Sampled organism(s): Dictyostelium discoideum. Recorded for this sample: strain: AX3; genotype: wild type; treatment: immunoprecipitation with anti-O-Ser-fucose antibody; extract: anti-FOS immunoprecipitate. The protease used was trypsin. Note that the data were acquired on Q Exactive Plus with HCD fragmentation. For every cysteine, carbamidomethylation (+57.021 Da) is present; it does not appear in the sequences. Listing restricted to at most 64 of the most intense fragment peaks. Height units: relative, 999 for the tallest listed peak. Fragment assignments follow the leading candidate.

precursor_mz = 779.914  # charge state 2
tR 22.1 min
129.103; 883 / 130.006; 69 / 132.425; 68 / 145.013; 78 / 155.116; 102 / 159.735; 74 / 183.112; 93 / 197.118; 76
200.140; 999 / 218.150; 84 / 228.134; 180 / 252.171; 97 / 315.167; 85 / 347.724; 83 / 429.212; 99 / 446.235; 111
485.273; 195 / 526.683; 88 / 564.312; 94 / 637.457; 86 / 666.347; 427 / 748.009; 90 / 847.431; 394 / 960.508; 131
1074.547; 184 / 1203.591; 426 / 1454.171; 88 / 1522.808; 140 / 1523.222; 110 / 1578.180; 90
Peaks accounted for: 129.103 is y1-H2O | 200.140 is a2 | 218.150 is y2 | 228.134 is b2 | 315.167 is y3-NH3 | 429.212 is y4-NH3 | 446.235 is y4 | 485.273 is b4 | 666.347 is y12++ | 847.431 is y8 | 960.508 is y9 | 1074.547 is y10 | 1203.591 is y11
Call: NIKENISSNLNNAK
How sure: 99%
Close rivals: nothing close
Elemental formula: C64H111N21O24; Calculated mass: 1557.8111 Da; Explained intensity: 73%; Protein match: Uncharacterized protein (DDB_G0289693, Q54H57); Protein positions: 45-58; Observed mass: 1557.813 Da; Order not shown by the fragments: N1-I2, S7-L10, A13-K14